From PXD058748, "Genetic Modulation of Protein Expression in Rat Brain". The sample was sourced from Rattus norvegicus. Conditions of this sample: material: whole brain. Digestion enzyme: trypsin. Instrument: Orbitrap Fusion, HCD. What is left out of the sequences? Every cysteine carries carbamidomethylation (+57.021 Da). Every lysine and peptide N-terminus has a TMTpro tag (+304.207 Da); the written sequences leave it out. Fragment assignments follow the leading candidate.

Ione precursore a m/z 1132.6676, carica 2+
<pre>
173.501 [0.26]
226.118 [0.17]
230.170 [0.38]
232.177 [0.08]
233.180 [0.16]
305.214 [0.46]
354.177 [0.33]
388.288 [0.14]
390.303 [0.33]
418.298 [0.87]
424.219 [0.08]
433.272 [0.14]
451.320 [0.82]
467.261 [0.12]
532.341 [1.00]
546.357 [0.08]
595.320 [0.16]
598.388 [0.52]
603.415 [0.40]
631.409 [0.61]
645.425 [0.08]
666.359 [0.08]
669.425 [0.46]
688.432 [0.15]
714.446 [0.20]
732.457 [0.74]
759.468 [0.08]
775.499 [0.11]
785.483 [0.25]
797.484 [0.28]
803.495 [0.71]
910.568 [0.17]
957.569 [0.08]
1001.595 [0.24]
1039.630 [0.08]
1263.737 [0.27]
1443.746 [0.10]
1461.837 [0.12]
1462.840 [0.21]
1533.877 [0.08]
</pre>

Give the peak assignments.
226.118 [internal-PQ], 305.214 [whole tag], 354.177 [internal-PQQ], 390.303 [a1], 418.298 [b1], 424.219 [internal-PTPQ], 451.320 [y1], 467.261 [internal-PQQL], 532.341 [b2], 595.320 [internal-PQQLQ], 598.388 [y2], 603.415 [a3], 631.409 [b3], 666.359 [internal-PQQLQA], 669.425 [y3], 714.446 [b4-H2O], 732.457 [b4], 775.499 [a5], 785.483 [b5-H2O], 797.484 [y4], 803.495 [b5], 910.568 [y5], 1001.595 [b7], 1263.737 [y8], 1461.837 [y10]

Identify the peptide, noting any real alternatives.
LNVTAPTPQQLQAFK
Match probability: 0.99